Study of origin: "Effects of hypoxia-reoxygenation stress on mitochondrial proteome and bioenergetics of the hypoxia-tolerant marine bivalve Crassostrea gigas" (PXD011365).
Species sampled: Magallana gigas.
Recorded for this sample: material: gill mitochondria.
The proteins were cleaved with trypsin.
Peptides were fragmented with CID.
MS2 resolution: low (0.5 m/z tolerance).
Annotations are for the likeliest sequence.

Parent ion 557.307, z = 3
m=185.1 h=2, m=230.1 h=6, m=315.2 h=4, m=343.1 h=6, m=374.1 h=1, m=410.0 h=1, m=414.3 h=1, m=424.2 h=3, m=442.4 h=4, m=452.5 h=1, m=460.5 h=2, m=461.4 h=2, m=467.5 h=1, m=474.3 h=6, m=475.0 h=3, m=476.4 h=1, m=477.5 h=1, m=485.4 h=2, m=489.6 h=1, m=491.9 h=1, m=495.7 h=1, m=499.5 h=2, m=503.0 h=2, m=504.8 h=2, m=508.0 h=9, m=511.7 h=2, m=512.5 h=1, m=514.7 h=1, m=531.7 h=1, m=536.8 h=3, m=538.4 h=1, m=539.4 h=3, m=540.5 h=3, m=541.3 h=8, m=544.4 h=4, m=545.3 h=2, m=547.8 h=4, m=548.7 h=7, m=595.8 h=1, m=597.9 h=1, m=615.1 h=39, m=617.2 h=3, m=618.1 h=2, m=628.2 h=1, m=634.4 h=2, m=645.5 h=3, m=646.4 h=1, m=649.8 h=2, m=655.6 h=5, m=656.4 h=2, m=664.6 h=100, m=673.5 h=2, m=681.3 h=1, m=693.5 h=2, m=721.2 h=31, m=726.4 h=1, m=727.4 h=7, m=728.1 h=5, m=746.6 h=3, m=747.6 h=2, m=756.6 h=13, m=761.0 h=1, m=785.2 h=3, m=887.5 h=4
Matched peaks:
508.0: y9++
615.1: y11++
664.6: y12++
721.2: y13++
756.6: y14++
230.1: b3
343.1: b4
442.4: b5
424.2: b5-H2O
Best candidate: TGAIVDVPVGREMLGR (prob. 99%)
Theoretical neutral mass: 1668.8981 Da
Explained intensity: 62%
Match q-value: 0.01
Observed mass: 1668.899 Da
Order not fixed by the main ion series: T1-G2, D6-V7, P8-R16